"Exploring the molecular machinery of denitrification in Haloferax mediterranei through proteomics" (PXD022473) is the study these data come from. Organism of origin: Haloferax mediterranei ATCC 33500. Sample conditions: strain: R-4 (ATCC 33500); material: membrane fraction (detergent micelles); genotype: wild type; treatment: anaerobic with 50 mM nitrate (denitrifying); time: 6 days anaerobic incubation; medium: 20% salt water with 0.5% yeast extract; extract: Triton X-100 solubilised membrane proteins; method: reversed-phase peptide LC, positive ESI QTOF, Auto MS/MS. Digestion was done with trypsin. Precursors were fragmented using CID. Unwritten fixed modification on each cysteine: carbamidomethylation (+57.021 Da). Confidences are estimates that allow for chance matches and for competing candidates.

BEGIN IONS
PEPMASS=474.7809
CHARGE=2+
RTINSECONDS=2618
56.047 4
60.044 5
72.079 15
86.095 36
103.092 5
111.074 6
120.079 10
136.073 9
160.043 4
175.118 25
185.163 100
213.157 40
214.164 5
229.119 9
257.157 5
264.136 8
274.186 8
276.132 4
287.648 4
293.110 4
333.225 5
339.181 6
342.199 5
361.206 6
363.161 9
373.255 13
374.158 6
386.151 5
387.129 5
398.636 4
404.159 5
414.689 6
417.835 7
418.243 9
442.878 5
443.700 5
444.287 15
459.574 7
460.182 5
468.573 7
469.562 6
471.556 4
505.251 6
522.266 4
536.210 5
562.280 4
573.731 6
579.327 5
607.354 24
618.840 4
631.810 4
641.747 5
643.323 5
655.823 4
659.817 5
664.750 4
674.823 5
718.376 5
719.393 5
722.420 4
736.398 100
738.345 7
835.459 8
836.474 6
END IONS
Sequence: LVEYAVVR
Est. probability: 99%
Mass error: +3.4 ppm
Matched intensity: 64%
Cleavages seen: 7 of 7
Protein match: carbonic anhydrase (cynT, I3R357)
Order not shown by the fragments: none
Labelled peaks: V immonium (72.079), L/I immonium (86.095), Y immonium (136.073), y1 (175.118), a2 (185.163), b2 (213.157), VE internal (229.119), y2-NH3 (257.157), y2 (274.186), EY internal (293.110), b3 (342.199), y3 (373.255), y7++ (418.243), y4 (444.287), y5 (607.354), y6-H2O (718.376), y6 (736.398), y7 (835.459)